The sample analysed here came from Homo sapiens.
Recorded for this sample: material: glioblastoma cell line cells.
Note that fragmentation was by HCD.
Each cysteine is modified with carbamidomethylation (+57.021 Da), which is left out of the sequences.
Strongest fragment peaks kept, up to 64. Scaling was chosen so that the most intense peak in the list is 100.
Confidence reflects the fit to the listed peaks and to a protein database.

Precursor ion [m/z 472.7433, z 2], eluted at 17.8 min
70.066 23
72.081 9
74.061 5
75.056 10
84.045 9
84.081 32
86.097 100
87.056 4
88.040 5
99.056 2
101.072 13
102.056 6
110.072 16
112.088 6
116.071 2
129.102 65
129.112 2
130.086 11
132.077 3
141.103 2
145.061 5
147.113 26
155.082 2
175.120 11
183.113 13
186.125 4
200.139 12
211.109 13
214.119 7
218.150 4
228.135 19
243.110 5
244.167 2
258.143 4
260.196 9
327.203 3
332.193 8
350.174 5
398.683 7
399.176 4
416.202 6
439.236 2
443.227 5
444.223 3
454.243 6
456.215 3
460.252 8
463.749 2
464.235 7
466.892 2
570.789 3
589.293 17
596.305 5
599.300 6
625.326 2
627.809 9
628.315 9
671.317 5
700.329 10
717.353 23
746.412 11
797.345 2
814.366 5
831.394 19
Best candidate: LNQEQNAK
Estimated probability: 99%
Modifications: none
Elemental formula: C38H65N13O15
Calculated monoisotopic mass: 943.4723 Da
Error: -0.3 ppm
Protein: Apoptosis-stimulating of p53 protein 2 (TP53BP2, Q13625)
Protein positions: 276-283
Marked peaks:
147.113  y1 +K
218.150  y2 +A
332.193  y3 +N
460.252  y4 +Q
589.293  y5 +E
717.353  y6 +Q
831.394  y7 +N
416.202  y7 2+
228.135  b2 +LN
129.102  y1-H2O
130.086  y1-NH3
443.227  y4-NH3
700.329  y6-NH3
350.174  y6-H2O 2+
814.366  y7-NH3
211.109  b2-NH3
200.139  a2
464.235  parent-NH3 2+
243.110  int(NQ)
84.045  immonium E-H2O
84.081  immonium K-NH3
86.097  immonium L/I
87.056  immonium N
101.072  immonium Q
102.056  immonium E